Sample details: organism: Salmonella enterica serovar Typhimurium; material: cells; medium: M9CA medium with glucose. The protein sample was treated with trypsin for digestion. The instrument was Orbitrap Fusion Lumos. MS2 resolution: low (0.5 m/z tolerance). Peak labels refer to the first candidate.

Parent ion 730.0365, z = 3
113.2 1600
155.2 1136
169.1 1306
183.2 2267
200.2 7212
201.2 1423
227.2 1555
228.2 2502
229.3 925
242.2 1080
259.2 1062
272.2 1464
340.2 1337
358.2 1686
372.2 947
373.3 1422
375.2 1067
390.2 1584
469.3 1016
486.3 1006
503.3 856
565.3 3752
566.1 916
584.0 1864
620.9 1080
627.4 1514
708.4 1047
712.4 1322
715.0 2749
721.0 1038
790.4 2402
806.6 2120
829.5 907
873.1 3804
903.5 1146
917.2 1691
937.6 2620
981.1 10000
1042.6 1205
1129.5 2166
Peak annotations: {"y17++": 981.1, "a2+": 200.2, "y15++ or b15++": 873.1, "y12++": 715.0, "y16++": 937.6, "b2+": 228.2, "y10++": 584.0, "b6-H2O+": 627.4, "y14++": 829.5}
Proposed peptides: {"NLSESNDYVPRPESRPVTK": "90%"}
Mods: none
Elemental formula: C93H150N28O33
Mass error: -2.0 ppm
Backbone bonds with an ion: 5 of 18
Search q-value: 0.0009
Precursor neutral mass: 2187.088 Da